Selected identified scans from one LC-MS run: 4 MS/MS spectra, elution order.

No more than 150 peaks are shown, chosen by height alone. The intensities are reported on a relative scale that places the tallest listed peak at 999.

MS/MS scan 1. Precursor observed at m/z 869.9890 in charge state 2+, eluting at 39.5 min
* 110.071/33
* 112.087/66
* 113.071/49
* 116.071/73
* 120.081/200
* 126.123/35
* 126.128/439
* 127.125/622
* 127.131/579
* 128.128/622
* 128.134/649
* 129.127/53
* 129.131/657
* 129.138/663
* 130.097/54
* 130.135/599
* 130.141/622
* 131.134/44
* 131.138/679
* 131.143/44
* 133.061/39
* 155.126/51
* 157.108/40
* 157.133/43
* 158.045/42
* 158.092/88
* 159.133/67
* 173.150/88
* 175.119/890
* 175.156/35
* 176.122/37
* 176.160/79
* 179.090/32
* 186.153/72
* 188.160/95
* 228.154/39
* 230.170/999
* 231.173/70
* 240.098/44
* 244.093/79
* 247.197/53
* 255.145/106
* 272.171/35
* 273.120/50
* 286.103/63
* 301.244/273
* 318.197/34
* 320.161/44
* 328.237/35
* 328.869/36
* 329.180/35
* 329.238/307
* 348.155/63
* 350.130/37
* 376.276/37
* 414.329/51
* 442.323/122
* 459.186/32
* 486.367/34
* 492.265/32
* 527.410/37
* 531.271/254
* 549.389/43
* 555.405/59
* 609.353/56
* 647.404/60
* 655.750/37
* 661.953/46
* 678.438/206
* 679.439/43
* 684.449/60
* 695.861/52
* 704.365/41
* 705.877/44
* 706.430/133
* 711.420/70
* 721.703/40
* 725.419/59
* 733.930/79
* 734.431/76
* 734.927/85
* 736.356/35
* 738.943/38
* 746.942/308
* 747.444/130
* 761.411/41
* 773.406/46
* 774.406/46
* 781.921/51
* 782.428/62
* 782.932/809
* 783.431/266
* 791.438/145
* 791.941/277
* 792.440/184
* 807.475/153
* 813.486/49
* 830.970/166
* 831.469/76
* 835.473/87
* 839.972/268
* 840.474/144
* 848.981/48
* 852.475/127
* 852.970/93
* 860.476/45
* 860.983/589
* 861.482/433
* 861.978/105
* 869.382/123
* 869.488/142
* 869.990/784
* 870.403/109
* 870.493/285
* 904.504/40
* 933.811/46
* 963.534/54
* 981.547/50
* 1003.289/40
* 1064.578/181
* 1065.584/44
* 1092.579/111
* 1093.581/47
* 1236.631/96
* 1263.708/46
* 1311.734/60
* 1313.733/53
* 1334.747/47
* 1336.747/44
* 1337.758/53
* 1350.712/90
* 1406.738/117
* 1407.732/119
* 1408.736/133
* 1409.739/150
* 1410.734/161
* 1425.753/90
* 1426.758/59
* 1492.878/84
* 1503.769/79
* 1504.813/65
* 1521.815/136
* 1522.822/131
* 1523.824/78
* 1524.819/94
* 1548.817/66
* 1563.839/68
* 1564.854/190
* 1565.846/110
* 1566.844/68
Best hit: [TMT6plex]-VLLEEQEK[TMT6plex]DR plus a sodium ion in place of a proton (+21.982 Da), site not determined (strong)
Fragment ions: 112.087 (imm(R-NH3)) | 126.123 (reporter ion) | 126.128 (reporter ion) | 127.125 (reporter ion) | 127.131 (reporter ion) | 128.128 (reporter ion) | 128.134 (reporter ion) | 129.127 (reporter ion) | 129.131 (reporter ion) | 129.138 (reporter ion) | 130.135 (reporter ion) | 130.141 (reporter ion) | 131.134 (reporter ion) | 131.138 (reporter ion) | 131.143 (reporter ion) | 157.108 (y1-H2O) | 158.092 (y1-NH3) | 175.119 (y1) | 176.122 (y1 isotope) | 230.170 (whole tag) | 231.173 (whole tag isotope) | 273.120 (y2-NH3) | 301.244 (a1) | 329.238 (b1) | 414.329 (a2) | 442.323 (b2) | 527.410 (a3) | 555.405 (b3) | 647.404 (y3) | 678.438 (a4) | 679.439 (a4 isotope) | 705.877 (y9 2+) | 706.430 (b4) | 725.419 (b8 2+) | 782.932 (b9 2+) | 783.431 (b9 2+ isotope) | 807.475 (a5) | 835.473 (b5) | 860.983 (p-H2O 2+) | 861.482 (p-H2O 2+ isotope) | 861.978 (p-H2O 2+ 2nd isotope) | 869.990 (p 2+) | 870.493 (p 2+ isotope) | 904.504 (y5) | 963.534 (b6) | 1064.578 (a7) | 1065.584 (a7 isotope) | 1092.579 (b7) | 1093.581 (b7 isotope) | 1410.734 (y9) | 1564.854 (b9) | 1565.846 (b9 isotope) | 1566.844 (b9 2nd isotope)

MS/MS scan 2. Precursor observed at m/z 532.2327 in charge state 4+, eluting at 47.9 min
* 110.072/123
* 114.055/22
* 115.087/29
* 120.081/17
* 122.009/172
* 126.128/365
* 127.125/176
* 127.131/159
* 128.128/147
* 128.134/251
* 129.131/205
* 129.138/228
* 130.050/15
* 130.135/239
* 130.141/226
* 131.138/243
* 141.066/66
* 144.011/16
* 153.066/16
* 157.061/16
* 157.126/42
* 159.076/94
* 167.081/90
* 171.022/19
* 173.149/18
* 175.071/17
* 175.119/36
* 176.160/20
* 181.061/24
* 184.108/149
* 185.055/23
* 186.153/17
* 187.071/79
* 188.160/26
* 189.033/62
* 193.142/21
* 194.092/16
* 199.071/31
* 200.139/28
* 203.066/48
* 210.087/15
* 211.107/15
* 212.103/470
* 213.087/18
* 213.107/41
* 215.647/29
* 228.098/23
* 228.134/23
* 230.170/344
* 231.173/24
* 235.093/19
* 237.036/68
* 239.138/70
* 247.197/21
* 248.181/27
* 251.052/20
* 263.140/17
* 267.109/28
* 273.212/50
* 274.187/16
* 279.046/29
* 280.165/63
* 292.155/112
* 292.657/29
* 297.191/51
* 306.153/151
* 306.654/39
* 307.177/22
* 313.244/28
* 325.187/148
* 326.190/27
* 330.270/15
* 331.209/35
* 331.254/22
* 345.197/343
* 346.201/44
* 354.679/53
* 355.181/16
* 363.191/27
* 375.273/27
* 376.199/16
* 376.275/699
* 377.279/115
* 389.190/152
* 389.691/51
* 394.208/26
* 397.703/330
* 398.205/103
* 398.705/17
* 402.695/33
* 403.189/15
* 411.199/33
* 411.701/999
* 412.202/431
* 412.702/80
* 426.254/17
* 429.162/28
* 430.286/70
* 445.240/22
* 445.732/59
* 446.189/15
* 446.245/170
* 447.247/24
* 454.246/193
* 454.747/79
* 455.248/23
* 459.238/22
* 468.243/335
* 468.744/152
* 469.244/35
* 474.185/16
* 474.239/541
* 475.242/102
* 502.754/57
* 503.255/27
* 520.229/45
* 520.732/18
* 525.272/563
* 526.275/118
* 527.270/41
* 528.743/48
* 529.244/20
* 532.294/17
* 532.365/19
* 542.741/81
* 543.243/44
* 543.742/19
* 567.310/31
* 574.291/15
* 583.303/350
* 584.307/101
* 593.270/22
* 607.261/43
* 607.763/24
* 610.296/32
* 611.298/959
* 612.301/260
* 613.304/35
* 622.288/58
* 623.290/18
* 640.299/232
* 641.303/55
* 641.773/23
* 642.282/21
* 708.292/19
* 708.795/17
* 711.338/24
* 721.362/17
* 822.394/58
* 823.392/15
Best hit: [+229.1629]-DEHPNLC[+45.9877]ESDADC[+45.9877]K[+229.1629] (strong)
Fragment ions: 110.072 (imm(H)) | 126.128 (reporter ion) | 127.125 (reporter ion) | 127.131 (reporter ion) | 128.128 (reporter ion) | 128.134 (reporter ion) | 129.131 (reporter ion) | 129.138 (reporter ion) | 130.135 (reporter ion) | 130.141 (reporter ion) | 131.138 (reporter ion) | 159.076 (int. DA-CO) | 175.071 (int. SD-CO) | 184.108 (int. PN-CO) | 185.055 (int. SD-H2O) | 187.071 (int. DA) | 200.139 (int. NL-CO) | 203.066 (int. SD) | 212.103 (int. PN) | 213.107 (int. PN isotope) | 228.134 (int. NL) | 230.170 (whole tag) | 231.173 (whole tag isotope) | 251.052 (int. C[+45.9877]E-CO) | 263.140 (y2 2+) | 267.109 (int. EH) | 279.046 (int. C[+45.9877]E) | 306.153 (b3 2+) | 306.654 (b3 2+ isotope) | 325.187 (int. PNL) | 326.190 (int. PNL isotope) | 345.197 (b1) | 346.201 (b1 isotope) | 354.679 (b4 2+) | 355.181 (b4 2+ isotope) | 376.275 (y1) | 377.279 (y1 isotope) | 402.695 (b5-H2O 2+) | 403.189 (b5-NH3 2+) | 411.701 (b5 2+) | 412.202 (b5 2+ isotope) | 412.702 (b5 2+ 2nd isotope) | 446.245 (a2) | 447.247 (a2 isotope) | 459.238 (b6-H2O 2+) | 468.243 (b6 2+) | 468.744 (b6 2+ isotope) | 469.244 (b6 2+ 2nd isotope) | 474.185 (int. PNLC[+45.9877]) | 474.239 (b2) | 475.242 (b2 isotope) | 525.272 (y2) | 526.275 (y2 isotope) | 542.741 (b7 2+) | 543.243 (b7 2+ isotope) | 543.742 (b7 2+ 2nd isotope) | 583.303 (a3) | 584.307 (a3 isotope) | 607.261 (b8 2+) | 607.763 (b8 2+ isotope) | 611.298 (b3) | 612.301 (b3 isotope) | 613.304 (b3 2nd isotope) | 622.288 (y3-H2O) | 623.290 (y3-H2O isotope) | 640.299 (y3) | 641.303 (y3 isotope) | 641.773 (b9-H2O 2+) | 708.292 (b10 2+) | 708.795 (b10 2+ isotope) | 711.338 (y4) | 822.394 (b5) | 823.392 (b5 isotope)

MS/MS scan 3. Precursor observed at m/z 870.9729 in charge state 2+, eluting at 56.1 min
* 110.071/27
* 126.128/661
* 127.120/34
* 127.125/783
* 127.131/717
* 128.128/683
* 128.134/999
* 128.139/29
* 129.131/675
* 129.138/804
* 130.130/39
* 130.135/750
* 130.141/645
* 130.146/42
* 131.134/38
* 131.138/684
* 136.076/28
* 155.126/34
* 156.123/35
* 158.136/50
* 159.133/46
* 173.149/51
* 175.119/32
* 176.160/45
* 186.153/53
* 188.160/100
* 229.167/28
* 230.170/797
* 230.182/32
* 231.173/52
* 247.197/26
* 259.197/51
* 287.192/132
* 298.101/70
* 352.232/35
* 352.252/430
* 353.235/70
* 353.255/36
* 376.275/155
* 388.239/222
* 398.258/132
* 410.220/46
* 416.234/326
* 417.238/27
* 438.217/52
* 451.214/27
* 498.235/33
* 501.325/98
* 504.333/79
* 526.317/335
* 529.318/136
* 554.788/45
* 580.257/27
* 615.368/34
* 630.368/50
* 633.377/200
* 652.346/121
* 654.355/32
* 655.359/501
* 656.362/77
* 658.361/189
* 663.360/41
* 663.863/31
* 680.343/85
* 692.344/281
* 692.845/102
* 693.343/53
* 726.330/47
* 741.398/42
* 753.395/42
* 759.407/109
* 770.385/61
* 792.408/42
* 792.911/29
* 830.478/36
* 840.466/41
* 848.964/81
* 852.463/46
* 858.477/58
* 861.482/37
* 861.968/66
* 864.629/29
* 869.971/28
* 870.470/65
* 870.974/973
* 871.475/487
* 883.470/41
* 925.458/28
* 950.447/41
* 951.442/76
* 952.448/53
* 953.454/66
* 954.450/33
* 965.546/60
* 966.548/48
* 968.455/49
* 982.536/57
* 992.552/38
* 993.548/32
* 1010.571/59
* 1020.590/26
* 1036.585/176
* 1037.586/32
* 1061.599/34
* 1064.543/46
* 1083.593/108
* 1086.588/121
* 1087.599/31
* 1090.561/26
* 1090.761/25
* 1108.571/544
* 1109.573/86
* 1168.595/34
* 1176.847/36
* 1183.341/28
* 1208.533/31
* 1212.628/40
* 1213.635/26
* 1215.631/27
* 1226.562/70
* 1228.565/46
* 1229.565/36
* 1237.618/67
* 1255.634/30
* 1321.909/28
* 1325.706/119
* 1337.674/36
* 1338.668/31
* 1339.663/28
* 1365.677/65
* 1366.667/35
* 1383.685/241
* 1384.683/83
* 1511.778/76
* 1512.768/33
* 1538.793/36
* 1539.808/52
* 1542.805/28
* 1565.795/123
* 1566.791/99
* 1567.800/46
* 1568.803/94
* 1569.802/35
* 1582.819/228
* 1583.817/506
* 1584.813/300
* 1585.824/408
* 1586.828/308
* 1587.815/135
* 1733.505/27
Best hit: [TMT6plex]-GELETVLDEQK[TMT6plex] with a sodium ion in place of a proton (+21.982 Da) (unlocalised) (strong)
Fragment ions: 126.128 (reporter ion) | 127.120 (reporter ion) | 127.125 (reporter ion) | 127.131 (reporter ion) | 128.128 (reporter ion) | 128.134 (reporter ion) | 128.139 (reporter ion) | 129.131 (reporter ion) | 129.138 (reporter ion) | 130.130 (reporter ion) | 130.135 (reporter ion) | 130.141 (reporter ion) | 130.146 (reporter ion) | 131.134 (reporter ion) | 131.138 (reporter ion) | 230.170 (whole tag) | 231.173 (whole tag isotope) | 259.197 (a1) | 287.192 (b1) | 376.275 (y1) | 388.239 (a2) | 416.234 (b2) | 417.238 (b2 isotope) | 451.214 (int. TVLD[Cation:Na]) | 501.325 (a3) | 504.333 (y2) | 529.318 (b3) | 615.368 (y3-H2O) | 630.368 (a4) | 633.377 (y3) | 654.355 (y9-H2O 2+) | 658.361 (b4) | 663.360 (y9 2+) | 663.863 (y9 2+ isotope) | 741.398 (b5-H2O) | 759.407 (b5) | 770.385 (y4) | 830.478 (a6) | 840.466 (b6-H2O) | 858.477 (b6) | 861.968 (p-H2O 2+) | 870.974 (p 2+) | 871.475 (p 2+ isotope) | 883.470 (y5) | 982.536 (y6) | 1083.593 (y7) | 1090.561 (b8-H2O) | 1108.571 (b8) | 1109.573 (b8 isotope) | 1212.628 (y8) | 1213.635 (y8 isotope) | 1237.618 (b9) | 1325.706 (y9) | 1337.674 (a10) | 1338.668 (a10 isotope) | 1339.663 (a10 2nd isotope) | 1365.677 (b10)

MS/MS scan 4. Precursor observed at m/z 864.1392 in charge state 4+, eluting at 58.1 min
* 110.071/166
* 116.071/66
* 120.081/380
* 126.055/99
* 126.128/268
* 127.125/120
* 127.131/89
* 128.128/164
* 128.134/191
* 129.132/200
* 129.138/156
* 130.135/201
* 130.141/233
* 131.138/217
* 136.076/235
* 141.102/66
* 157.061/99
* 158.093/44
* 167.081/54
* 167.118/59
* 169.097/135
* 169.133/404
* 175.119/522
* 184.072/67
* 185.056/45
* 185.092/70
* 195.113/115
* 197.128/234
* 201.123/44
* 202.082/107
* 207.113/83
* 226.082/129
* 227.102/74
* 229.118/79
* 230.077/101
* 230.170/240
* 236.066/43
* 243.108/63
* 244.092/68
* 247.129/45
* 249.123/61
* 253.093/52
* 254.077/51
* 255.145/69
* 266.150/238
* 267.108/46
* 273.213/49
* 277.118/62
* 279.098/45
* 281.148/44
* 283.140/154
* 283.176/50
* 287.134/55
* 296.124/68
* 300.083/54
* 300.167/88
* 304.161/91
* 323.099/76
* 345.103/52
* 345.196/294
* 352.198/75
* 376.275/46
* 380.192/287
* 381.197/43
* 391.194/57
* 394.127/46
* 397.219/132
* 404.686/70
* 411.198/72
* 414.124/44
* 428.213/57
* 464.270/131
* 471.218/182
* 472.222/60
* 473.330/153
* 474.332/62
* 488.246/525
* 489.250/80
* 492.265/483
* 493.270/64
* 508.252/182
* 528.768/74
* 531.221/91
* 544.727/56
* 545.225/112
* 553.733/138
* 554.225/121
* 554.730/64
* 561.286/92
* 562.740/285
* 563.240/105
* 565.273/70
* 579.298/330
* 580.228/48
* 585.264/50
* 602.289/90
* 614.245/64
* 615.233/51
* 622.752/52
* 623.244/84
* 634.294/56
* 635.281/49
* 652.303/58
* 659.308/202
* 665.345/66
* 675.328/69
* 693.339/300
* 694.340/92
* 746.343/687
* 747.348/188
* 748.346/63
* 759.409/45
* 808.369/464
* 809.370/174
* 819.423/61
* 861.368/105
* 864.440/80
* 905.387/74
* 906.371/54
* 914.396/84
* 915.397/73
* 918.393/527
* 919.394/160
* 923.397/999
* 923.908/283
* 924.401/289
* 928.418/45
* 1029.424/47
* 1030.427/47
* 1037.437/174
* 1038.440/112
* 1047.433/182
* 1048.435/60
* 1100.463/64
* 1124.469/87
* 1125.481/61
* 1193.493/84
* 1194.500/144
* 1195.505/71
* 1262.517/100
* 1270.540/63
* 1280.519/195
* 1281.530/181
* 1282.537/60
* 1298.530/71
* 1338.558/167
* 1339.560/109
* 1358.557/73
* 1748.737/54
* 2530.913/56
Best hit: [TMT6plex]-DFSNDDNSSSLPVPPANQGSFEGDSGNPSER isolated at M+1 (very strong)
Theoretical neutral mass: 3451.5239 Da
Explained intensity: 75%
Fragment ions: 120.081 (imm(F)) | 126.128 (reporter ion) | 127.125 (reporter ion) | 127.131 (reporter ion) | 128.128 (reporter ion) | 128.134 (reporter ion) | 129.132 (reporter ion) | 129.138 (reporter ion) | 130.135 (reporter ion) | 130.141 (reporter ion) | 131.138 (reporter ion) | 141.102 (int. PA-CO) | 158.093 (y1-NH3) | 167.081 (int. PS-H2O) | 167.118 (int. PP-CO) | 169.097 (int. PA) | 169.133 (int. PV-CO) | 175.119 (y1) | 184.072 (int. SN-H2O) | 185.092 (int. PS) | 195.113 (int. PP) | 197.128 (int. PV) | 201.123 (int. SL) | 202.082 (int. SN) | 230.077 (int. ND) | 230.170 (whole tag) | 243.108 (int. NQ) | 249.123 (int. FE-CO) | 266.150 (int. PPA) | 277.118 (int. FE) | 283.140 (int. PAN) | 287.134 (y2-NH3) | 304.161 (y2) | 345.103 (int. NDD) | 345.196 (b1) | 380.192 (int. PPAN) | 381.197 (int. PPAN isotope) | 391.194 (y3) | 411.198 (int. PANQ) | 464.270 (a2) | 471.218 (y4-NH3) | 472.222 (y4-NH3 isotope) | 488.246 (y4) | 489.250 (y4 isotope) | 492.265 (b2) | 493.270 (b2 isotope) | 508.252 (int. PPANQ) | 561.286 (b3-H2O) | 565.273 (int. PPANQG) | 579.298 (b3) | 585.264 (y5-NH3) | 602.289 (y5) | 659.308 (y6) | 665.345 (a4) | 675.328 (b4-H2O) | 693.339 (b4) | 694.340 (b4 isotope) | 746.343 (y7) | 747.348 (y7 isotope) | 748.346 (y7 2nd isotope) | 808.369 (b5) | 809.370 (b5 isotope) | 861.368 (y8) | 905.387 (b6-H2O) | 906.371 (b6-NH3) | 914.396 (y18-H2O 2+) | 918.393 (y9) | 919.394 (y9 isotope) | 923.397 (b6) | 924.401 (b6 isotope) | 1029.424 (y10-H2O) | 1030.427 (y10-H2O isotope) | 1037.437 (b7) | 1038.440 (b7 isotope) | 1047.433 (y10) | 1048.435 (y10 isotope) | 1124.469 (b8) | 1125.481 (b8 isotope) | 1193.493 (b9-H2O) | 1194.500 (y11) | 1195.505 (y11 isotope) | 1270.540 (a10) | 1280.519 (b10-H2O) | 1281.530 (b10-H2O isotope) | 1282.537 (b10-H2O 2nd isotope) | 1298.530 (b10) | 1338.558 (y13) | 1339.560 (y13 isotope) | 1748.737 (y17)

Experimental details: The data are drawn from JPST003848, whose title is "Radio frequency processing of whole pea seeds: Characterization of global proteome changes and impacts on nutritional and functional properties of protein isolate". Species: Lathyrus oleraceus subsp. oleraceus. Protein cleavage by trypsin. MS2 spectra: HCD, acquired on Q Exactive.